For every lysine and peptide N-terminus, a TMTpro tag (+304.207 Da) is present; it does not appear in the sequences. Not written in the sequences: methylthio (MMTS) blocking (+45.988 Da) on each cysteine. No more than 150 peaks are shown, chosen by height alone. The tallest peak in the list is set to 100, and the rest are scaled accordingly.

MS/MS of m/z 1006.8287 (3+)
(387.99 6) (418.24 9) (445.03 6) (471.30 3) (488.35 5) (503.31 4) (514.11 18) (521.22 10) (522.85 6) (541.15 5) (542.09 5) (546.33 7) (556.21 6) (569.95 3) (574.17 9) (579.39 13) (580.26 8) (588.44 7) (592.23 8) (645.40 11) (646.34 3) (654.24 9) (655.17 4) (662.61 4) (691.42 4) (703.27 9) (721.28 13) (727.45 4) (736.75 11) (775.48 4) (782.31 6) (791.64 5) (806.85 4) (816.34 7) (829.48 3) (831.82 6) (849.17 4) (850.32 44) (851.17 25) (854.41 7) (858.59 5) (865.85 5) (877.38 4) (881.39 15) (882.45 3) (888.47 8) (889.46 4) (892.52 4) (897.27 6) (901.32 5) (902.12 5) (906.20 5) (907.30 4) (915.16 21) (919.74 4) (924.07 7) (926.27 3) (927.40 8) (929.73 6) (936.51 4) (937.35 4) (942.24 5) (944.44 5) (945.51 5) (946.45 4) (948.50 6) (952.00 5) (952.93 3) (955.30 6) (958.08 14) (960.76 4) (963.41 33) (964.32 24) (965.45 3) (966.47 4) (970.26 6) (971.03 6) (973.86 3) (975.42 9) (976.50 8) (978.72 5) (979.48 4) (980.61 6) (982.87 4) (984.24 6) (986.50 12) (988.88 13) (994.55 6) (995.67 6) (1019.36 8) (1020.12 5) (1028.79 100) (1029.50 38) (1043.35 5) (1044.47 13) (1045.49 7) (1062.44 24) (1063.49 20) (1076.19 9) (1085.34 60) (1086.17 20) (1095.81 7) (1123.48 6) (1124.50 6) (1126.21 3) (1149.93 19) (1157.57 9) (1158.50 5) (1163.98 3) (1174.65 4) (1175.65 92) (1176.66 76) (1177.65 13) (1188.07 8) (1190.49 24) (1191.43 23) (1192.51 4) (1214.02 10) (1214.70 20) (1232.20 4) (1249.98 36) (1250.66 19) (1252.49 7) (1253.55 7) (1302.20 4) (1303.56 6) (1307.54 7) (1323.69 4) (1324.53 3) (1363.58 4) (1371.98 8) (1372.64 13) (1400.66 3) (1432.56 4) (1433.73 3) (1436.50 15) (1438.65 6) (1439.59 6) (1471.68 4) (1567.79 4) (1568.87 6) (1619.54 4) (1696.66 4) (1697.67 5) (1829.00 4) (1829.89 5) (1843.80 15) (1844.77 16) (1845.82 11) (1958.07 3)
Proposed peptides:
1. LQVENSSLPQADEIQVIEEADEEE, high
Formula: C121[13C]7H205N29[15N]2O52
Monoisotopic mass: 3017.4525 Da
Intensity explained: 52%
Cleavages seen: 16 of 23
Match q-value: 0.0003
From protein: cGMP-inhibited 3',5'-cyclic phosphodiesterase 3B (PDE3B, Q13370)
Species: Homo sapiens
Observed mass: 3017.464 Da
Order not fixed by the main ion series: E4-N5, S7-L8, P9-D12, D21-E23
Interpreted peaks: b16 2+ (1028.79), b8 (1175.65), b8 13C (1176.66), b17 2+ (1085.34), y7 (850.32), b20 2+ (1249.98), y8 (963.41), y7 13C (851.17), y8 13C (964.32), y10 (1190.49), y9 (1062.44), b14 2+ (915.16), y9 13C (1063.49), b18 2+ (1149.93), y16 13C (1844.77), b23 2+ (1436.50), y16 (1843.80), y6 (721.28), y9-H2O or b7-H2O (1044.47), b3 (645.40), y4 (521.22), b19 2+ (1214.02), b17-H2O 2+ (1076.19), y6-H2O (703.27), b6 (975.42), y5-H2O (574.17), b8-H2O (1157.57), b1 (418.24), y5 (592.23), b5 (888.47), b2 (546.33), y11 (1303.56), b14 13C (1829.89), b8-H2O 13C (1158.50), b14 (1829.00), y12 (1432.56), b5 13C (889.46), b3 13C (646.34), y12 13C (1433.73)

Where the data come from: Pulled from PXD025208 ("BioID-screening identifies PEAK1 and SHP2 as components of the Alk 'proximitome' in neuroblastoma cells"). The sample was obtained from Homo sapiens. Experimental condition: strain: neuroblastoma cell line expressing inducible ALK-BirA*; material: cells; extract: streptavidin pull-down of biotinylated proteins. Protein digestion was performed with trypsin. The instrument was Orbitrap Fusion Lumos, and the fragmentation method was CID. Fragment m/z values are accurate only to about 0.5.